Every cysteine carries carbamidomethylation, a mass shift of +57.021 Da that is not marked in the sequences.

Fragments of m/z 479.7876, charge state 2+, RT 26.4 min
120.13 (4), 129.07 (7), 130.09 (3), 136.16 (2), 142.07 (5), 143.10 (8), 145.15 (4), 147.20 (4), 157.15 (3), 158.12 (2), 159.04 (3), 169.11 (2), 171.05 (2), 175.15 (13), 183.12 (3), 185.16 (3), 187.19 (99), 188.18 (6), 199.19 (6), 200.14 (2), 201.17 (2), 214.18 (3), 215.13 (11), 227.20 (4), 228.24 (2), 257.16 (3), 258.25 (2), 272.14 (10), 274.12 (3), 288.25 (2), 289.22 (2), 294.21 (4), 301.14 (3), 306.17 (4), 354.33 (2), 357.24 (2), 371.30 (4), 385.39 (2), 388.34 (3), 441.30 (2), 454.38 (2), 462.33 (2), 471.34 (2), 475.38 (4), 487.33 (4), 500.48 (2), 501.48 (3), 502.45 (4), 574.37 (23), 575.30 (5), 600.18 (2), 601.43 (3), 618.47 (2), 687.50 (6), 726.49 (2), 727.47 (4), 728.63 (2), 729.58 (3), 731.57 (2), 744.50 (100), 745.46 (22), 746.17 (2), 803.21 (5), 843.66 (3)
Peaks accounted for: 175.15 y1 +R; 274.12 y2 +V; 388.34 y3 +N; 487.33 y4 +V; 574.37 y5 +S; 687.50 y6 +I; 744.50 y7 +G; 215.13 b2 +TI; 272.14 b3 +G; 385.39 b4 +I; 157.15 y1-H2O; 257.16 y2-NH3; 371.30 y3-NH3; 726.49 y7-H2O; 727.47 y7-NH3; 454.38 b5-H2O; 187.19 a2; 357.24 a4; 575.30 y5 isotope; 745.46 y7 isotope
Candidate: TIGISVNVR
Confidence in the match: very high, 99%
Modifications: none
Elemental formula: C41H75N13O13
Precursor mass error: -0.1 ppm
Share of listed intensity explained: 70%
Bonds covered: 7 of 8
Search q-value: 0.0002
Observed mass: 957.561 Da

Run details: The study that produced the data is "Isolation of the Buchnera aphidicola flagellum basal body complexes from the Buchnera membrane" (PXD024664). The sample under study is from Buchnera aphidicola str. APS (Acyrthosiphon pisum). Tests a procedure to isolate flagellum basal body complexes from the membrane of the aphid endosymbiont Buchnera aphidicola. Samples were taken at five successive purification steps (lysate, pH 10, first spin, third spin, final pellet) and analysed by proteomics to follow the enrichment of flagellum-related proteins. The sample: strain: APS (symbiont of Acyrthosiphon pisum); material: Buchnera cells isolated from pea aphids; host: Acyrthosiphon pisum line LSR1, 4th instar. Digest: trypsin. Spectra from Orbitrap Fusion. Low-resolution MS/MS; allow 0.5 m/z on fragment masses.